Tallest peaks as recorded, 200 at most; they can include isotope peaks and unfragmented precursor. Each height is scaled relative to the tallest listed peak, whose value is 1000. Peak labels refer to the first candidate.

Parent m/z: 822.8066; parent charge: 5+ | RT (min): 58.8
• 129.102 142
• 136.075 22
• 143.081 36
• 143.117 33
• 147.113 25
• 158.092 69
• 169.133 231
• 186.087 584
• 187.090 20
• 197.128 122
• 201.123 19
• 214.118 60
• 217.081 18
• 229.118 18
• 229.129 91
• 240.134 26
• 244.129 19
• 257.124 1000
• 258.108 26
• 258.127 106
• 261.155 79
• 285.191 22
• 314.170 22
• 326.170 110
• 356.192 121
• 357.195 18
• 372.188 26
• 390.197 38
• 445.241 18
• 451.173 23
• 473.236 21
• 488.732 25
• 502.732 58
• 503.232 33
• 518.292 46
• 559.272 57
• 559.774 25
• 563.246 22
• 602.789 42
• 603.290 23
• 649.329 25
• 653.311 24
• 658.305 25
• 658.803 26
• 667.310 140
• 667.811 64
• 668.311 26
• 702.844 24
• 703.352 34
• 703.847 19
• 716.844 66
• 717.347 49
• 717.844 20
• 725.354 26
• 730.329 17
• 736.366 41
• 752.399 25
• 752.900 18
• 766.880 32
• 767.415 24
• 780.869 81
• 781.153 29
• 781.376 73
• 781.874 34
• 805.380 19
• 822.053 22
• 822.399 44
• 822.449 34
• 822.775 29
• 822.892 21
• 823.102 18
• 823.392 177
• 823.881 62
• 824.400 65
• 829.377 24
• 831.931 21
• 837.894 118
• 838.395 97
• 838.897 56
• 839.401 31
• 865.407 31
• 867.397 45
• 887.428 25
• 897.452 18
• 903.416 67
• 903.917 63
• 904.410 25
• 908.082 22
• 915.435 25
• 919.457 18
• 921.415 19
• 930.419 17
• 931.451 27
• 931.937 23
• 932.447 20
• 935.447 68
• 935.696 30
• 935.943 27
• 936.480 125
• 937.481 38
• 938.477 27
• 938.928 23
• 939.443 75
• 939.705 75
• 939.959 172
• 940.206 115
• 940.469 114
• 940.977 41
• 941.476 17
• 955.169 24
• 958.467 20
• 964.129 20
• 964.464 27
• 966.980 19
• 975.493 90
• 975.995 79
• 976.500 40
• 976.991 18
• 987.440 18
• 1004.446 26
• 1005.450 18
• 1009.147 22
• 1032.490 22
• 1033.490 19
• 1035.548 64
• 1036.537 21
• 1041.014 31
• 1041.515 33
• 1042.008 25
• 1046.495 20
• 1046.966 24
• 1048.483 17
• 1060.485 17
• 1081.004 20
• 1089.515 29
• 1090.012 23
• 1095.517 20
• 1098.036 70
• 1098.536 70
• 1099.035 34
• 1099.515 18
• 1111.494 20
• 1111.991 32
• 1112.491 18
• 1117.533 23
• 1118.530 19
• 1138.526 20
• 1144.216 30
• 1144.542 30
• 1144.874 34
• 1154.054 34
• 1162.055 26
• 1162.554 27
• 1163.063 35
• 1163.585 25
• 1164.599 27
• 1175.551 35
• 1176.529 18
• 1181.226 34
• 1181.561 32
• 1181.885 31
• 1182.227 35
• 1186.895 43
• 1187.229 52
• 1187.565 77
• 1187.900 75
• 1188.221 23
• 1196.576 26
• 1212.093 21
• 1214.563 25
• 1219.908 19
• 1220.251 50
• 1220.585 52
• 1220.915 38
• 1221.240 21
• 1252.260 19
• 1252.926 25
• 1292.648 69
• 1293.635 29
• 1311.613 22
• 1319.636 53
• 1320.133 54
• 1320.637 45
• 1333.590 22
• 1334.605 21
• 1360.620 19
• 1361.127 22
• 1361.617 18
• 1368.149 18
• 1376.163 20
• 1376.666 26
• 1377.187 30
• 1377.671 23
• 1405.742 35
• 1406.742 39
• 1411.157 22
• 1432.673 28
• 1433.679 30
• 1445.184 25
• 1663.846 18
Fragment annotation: 147.113 = y1 +K, 261.155 = y2 +N, 390.197 = y3 +E, 518.292 = y4 +K, 649.329 = y5 +M, 736.366 = y6 +S, 936.480 = y8 +LS, 1035.548 = y9 +V, 1292.648 = y11 +EQ, 1405.742 = y12 +L, 767.415 = y13 2+ +K, 831.931 = y14 2+ +E, 975.493 = y17 2+ +ASE, 1041.014 = y18 2+ +M, 1098.036 = y19 2+ +N, 1162.055 = y20 2+ +Q, 1319.636 = y23 2+ +SEV, 1186.895 = y30 3+, 1219.908 = y31 3+ +V, 1252.260 = y32 3+ +P, 186.087 = b2 +[Carbamyl]-AA, 257.124 = b3 +A, 356.192 = b4 +V, 958.467 = b17 2+, 1081.004 = b19 2+ +NM, 129.102 = y1-H2O, 244.129 = y2-NH3, 372.188 = y3-H2O, 805.380 = y7-H2O, 919.457 = y8-NH3, 966.980 = y17-NH3 2+, 1089.515 = y19-NH3 2+, 602.789 = b11-H2O 2+, 158.092 = a2, 229.129 = a3, 143.081 = AA internal, 169.133 = VP-CO internal, 197.128 = VP internal, 201.123 = LS internal, 217.081 = SE internal, 229.118 = VE internal, 258.108 = QE internal, 326.170 = PVE internal, 473.236 = PVEF internal, 187.090 = b2 isotope, 258.127 = b3 isotope, 357.195 = b4 isotope, 603.290 = b11-H2O 2+ isotope, 937.481 = y8 isotope, 938.477 = y8 2nd isotope, 975.995 = y17 2+ isotope, 976.500 = y17 2+ 2nd isotope, 1041.515 = y18 2+ isotope, 1042.008 = y18 2+ 2nd isotope, 1090.012 = y19-NH3 2+ isotope, 1098.536 = y19 2+ isotope, 1099.035 = y19 2+ 2nd isotope, 1162.554 = y20 2+ isotope, 1163.063 = y20 2+ 2nd isotope, 1187.229 = y30 3+ isotope, 1187.565 = y30 3+ 2nd isotope, 1187.900 = y30 3+ 3rd isotope, 1220.251 = y31 3+ isotope, 1220.585 = y31 3+ 2nd isotope, 1220.915 = y31 3+ 3rd isotope, 1320.133 = y23 2+ isotope, 1320.637 = y23 2+ 2nd isotope, 1406.742 = y12 isotope
Candidates, best first:
1. [Carbamyl]-AAAVPVEFQEHHLSEVQNMASEEKLEQVLSSMKENK [0.99]
Mods: carbamylation on the N-terminus | Elemental formula: C175H281N49O61S2 | Precursor mass error: +3.2 ppm | Matched intensity: 51% | Observed mass: 4108.997 Da

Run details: The sample was prepared from Homo sapiens. Proteins were subjected to digestion with trypsin. MS/MS fragmentation: HCD.